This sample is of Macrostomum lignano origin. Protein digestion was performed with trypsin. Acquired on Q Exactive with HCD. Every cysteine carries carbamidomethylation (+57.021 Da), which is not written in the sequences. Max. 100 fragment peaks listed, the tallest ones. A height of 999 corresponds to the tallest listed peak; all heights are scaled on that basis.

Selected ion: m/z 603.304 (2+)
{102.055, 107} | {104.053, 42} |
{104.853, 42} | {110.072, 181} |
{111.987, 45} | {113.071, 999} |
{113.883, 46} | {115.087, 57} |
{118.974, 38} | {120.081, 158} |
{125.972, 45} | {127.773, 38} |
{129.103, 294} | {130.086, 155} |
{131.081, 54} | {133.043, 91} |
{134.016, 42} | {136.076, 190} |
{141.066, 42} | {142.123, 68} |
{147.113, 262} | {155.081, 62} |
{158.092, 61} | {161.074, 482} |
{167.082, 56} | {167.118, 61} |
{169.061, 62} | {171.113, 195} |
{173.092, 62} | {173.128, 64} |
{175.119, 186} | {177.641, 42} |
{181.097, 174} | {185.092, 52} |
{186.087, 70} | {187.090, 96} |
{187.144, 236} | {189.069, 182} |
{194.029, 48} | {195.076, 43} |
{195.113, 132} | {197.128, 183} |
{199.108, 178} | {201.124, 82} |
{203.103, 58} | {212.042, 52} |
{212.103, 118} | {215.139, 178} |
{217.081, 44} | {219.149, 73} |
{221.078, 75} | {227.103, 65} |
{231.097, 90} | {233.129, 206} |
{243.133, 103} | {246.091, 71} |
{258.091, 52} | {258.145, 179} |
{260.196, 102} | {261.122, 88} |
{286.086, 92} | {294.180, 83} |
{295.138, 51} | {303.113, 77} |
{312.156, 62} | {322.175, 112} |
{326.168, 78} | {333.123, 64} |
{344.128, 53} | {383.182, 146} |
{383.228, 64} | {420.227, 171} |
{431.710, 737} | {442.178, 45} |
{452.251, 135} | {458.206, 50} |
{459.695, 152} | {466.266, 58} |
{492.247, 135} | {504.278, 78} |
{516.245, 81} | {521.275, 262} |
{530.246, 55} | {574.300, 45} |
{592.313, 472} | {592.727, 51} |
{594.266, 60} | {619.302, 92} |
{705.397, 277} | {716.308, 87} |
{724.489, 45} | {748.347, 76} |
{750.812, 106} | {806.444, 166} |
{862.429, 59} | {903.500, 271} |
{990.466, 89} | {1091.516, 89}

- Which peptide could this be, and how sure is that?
  GMNPTIATCLK (0.99)

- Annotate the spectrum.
  a2 (161.07), y5 (592.31), y1-H2O (129.10), y6 (705.40), y8 (903.50), y4 (521.28), y1 (147.11), b2 (189.07), y3 (420.23), y7 (806.44), y1-NH3 (130.09), y8++ (452.25), y2 (260.20), b3-NH3 (286.09), immonium C(cam) (133.04), b3 (303.11), internal ATC (333.12), internal PTIA (383.23), y5-H2O (574.30), immonium M (104.05)

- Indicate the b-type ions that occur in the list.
  b2 and b3.

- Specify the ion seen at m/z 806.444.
  m/z 806.444 corresponds to y7, i.e. the last 7 residues (TIATCLK), charge 1+.